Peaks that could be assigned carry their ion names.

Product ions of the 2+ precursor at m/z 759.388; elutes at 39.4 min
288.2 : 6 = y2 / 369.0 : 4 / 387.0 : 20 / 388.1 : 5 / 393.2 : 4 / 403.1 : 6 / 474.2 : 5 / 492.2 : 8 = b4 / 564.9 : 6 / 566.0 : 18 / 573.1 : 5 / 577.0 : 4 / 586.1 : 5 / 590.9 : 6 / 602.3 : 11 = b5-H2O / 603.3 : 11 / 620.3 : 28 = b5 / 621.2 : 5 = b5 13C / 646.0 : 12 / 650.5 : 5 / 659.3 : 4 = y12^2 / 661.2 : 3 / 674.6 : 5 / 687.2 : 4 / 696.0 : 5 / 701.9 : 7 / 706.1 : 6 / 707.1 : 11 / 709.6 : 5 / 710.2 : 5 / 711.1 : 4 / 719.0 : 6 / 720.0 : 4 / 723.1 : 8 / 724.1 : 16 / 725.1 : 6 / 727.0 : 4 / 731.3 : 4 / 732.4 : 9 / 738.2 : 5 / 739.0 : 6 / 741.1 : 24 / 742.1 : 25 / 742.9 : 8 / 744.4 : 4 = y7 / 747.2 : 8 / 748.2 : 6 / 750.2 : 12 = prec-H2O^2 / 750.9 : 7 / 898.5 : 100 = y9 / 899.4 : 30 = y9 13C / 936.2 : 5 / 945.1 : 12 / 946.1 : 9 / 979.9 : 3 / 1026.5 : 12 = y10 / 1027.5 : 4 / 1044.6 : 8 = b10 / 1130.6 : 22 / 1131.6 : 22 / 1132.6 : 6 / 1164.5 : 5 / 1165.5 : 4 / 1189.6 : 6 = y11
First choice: LSQYQPGGNVGEIR, confident
Mods: none
Formula: C65H104N20O22
Monoisotopic mass: 1516.7634 Da
Matched intensity: 37%

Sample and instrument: Protease for the digest: trypsin. The technique used to fragment the peptides was CID. The fragment scans are low resolution (about ±0.5 m/z).